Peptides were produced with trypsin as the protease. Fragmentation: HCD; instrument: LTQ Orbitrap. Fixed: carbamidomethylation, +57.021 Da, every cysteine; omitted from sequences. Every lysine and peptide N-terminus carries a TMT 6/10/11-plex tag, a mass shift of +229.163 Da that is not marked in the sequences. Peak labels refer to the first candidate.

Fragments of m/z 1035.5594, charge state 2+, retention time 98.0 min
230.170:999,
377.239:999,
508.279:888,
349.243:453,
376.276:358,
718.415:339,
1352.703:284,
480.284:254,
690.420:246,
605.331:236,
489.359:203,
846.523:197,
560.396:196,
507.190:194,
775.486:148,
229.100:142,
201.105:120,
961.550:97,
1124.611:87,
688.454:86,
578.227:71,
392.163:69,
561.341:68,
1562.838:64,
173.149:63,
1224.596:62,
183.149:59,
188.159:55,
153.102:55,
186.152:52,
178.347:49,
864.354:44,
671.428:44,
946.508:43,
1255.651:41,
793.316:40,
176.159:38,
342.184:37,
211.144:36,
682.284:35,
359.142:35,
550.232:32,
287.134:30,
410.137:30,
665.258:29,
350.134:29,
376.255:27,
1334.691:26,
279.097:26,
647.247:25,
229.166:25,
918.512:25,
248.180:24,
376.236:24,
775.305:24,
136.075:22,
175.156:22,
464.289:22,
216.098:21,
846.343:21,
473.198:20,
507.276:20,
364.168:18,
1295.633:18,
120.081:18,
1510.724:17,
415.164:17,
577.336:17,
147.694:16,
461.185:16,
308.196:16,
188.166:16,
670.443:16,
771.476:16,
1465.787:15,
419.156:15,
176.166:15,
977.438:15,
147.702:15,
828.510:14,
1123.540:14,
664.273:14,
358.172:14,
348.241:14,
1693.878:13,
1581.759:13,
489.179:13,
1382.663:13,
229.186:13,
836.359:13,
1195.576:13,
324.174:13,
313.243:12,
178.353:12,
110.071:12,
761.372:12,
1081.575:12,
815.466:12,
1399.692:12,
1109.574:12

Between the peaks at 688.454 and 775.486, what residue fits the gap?
Spacing 87.032 -> serine (S), residue mass 87.032.

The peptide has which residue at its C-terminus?
That is lysine (K).

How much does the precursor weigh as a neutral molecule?
Subtract 1.00728 from the m/z and multiply the result by 2: 2069.104 Da.

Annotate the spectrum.
120.081 = Imm-F, 136.075 = Imm-Y, 183.149 = int PI-CO, 201.105 = int MP-CO, 211.144 = int PI, 216.098 = int SQ, 229.100 = int MP, 230.170 = intact tag, 279.097 = int YD, 287.134 = int ASQ, 308.196 = int PIP, 342.184 = int MPI, 349.243 = a1, 350.134 = int YDA, 358.172 = int ASQA, 376.276 = y1, 377.239 = b1, 392.163 = int PMY, 410.137 = int MYD, 480.284 = a2, 489.359 = y2, 507.190 = int PMYD, 508.279 = b2, 560.396 = y3, 577.336 = a3, 578.227 = int PMYDA, 605.331 = b3, 665.258 = int PMYDAS, 670.443 = y4-H2O, 671.428 = y4-NH3, 688.454 = y4, 690.420 = a4, 718.415 = b4, 775.486 = y5, 815.466 = b5, 828.510 = y6-H2O, 846.523 = y6, 918.512 = a6, 946.508 = b6, 961.550 = y7, 1081.575 = a7, 1109.574 = b7, 1124.611 = y8, 1224.596 = b8, 1255.651 = y9, 1295.633 = b9, 1334.691 = y10-H2O, 1352.703 = y10, 1382.663 = b10, 1465.787 = y11, 1510.724 = b11, 1562.838 = y12, 1581.759 = b12, 1693.878 = y13

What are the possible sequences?
FMPIPMYDASQALK (0.99)

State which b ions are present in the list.
b1, b2, b3, b4, b5, b6, b7, b8, b9, b10, b11 and b12.

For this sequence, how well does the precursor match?
m/z (calc) = 1035.5620; error = -2.6 ppm.

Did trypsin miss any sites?
None present.

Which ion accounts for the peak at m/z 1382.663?
m/z 1382.663, ion b10, the first 10 residues (FMPIPMYDAS), charge 1+.